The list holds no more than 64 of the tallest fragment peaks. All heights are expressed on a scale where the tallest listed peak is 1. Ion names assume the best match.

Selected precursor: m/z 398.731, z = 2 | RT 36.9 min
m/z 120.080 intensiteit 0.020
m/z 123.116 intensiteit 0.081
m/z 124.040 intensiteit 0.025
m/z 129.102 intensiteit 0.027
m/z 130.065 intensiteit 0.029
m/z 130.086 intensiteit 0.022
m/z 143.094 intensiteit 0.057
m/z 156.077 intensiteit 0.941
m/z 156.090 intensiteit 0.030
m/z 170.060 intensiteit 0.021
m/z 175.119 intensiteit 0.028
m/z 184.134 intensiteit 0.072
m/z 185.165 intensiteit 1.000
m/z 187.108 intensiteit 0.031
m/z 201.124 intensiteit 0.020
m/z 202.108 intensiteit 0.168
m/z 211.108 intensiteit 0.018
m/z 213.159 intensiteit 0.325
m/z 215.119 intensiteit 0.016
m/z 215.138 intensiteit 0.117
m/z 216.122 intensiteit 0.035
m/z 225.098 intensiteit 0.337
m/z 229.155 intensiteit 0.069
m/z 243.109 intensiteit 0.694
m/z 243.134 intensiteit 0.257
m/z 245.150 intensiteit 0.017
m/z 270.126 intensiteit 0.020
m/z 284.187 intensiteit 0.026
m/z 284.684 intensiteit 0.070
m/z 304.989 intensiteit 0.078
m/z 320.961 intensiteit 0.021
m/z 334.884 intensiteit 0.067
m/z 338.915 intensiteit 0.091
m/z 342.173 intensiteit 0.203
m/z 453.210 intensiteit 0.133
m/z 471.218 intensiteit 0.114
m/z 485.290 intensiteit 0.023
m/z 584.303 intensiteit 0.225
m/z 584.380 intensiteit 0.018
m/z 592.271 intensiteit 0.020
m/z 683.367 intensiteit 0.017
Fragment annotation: 156.077 is y1, 243.109 is y2, 342.173 is y3, 471.218 is y4, 584.303 is y5, 683.367 is y6, 213.159 is b2, 225.098 is y2-18, 453.210 is y4-18, 185.165 is a2, 187.108 is internal-VS, 215.138 is internal-LE-28, 243.134 is internal-LE
Match: LVLEVSH
ID confidence: secure, 99%
Modified residues: none | Formula: C36H61N9O11 | Calculated monoisotopic mass: 795.4491 Da | Backbone bonds with an ion: 6 of 6 | Measured neutral mass: 795.447 Da | Order not fixed by the main ion series: none

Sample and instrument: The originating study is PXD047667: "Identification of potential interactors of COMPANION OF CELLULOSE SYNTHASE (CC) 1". Sample organism: Arabidopsis thaliana. The sample: material: seedlings; time: 10 days growth; medium: liquid half-strength Murashige and Skoog with 1% sucrose; extract: microsomal fraction, anti-GFP immunoprecipitation. Cleavage enzyme: trypsin. The instrument was Q Exactive HF, and the fragmentation method was HCD.